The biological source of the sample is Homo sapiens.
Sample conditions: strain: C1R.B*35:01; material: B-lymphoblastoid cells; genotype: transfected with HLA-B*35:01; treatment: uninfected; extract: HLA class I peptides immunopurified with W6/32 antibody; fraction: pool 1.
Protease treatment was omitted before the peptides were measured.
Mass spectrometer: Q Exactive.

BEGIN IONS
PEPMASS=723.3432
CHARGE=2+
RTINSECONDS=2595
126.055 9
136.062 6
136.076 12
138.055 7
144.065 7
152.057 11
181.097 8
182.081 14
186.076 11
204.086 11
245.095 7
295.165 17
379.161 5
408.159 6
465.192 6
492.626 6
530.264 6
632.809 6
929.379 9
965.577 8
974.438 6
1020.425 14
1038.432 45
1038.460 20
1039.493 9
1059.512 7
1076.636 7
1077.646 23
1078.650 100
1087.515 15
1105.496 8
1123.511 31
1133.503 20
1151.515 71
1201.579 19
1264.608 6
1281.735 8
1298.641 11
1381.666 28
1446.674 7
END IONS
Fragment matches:
m/z 182.081: y1 +Y
m/z 295.165: y2 +L
m/z 1201.579: y10
m/z 1298.641: y11 +P
m/z 245.095: b2 +M(+15.99)P
m/z 408.159: b3 +Y
m/z 1038.432: b9
m/z 1151.515: b10 +L
m/z 1264.608: b11 +L
m/z 632.809: b11^2
m/z 181.097: b2-CH4SO
m/z 974.438: b9-CH4SO
m/z 1020.425: b9-H2O
m/z 1087.515: b10-CH4SO
m/z 1133.503: b10-H2O
m/z 136.076: imm Y
Best hit: M(+15.99)PYGSRENSLLY (confidence 99%)
Elemental formula: C63H96N16O21S; Calculated mass: 1444.6657 Da; Mass error: +4.3 ppm; Cleavages seen: 6 of 11; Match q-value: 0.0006; Protein: Dipeptidyl peptidase 9 (DPP9, Q86TI2); Protein positions: 77-88; Protein's organism: Homo sapiens